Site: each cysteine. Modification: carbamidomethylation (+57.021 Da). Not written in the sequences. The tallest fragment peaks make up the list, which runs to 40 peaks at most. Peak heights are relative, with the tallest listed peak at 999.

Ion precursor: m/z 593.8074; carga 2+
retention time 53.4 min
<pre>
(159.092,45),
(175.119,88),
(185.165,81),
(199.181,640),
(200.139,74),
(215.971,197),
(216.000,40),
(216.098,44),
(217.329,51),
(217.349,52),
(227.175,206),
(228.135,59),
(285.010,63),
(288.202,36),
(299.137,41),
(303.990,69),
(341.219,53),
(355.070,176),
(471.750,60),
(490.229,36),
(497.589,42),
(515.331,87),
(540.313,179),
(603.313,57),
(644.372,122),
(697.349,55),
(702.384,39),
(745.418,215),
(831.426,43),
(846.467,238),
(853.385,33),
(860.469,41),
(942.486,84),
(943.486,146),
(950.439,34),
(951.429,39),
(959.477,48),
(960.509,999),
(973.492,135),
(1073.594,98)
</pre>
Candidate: NLQEVLGEER
P(correct): 90%
Elemental formula: C49H83N15O19
Calculated mass: 1185.5990 Da
Precursor error: +1.1 ppm
Share of listed intensity explained: 9%
Cleavages seen: 6 of 9
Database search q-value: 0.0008
From protein: Tyrosine--tRNA ligase, cytoplasmic (yars1, Q6TGS6)
Location: 17-26
Organism: Danio rerio
Order taken from the database: N1-L2, G7-E9
Annotation:
y1: 175.119
y4: 490.229
y5: 603.313
y6: 702.384
y7: 831.426
y8: 959.477
b2: 228.135
a2: 200.139

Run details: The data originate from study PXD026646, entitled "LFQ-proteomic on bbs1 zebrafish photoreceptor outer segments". Source species: Danio rerio. The sample: material: photoreceptor outer segments (retina); genotype: bbs1 knockout; time: adult, 5 months; extract: sucrose gradient enriched outer segments. The digesting enzyme was trypsin. Mass spectrometer: Q Exactive HF. Fragmentation method: HCD.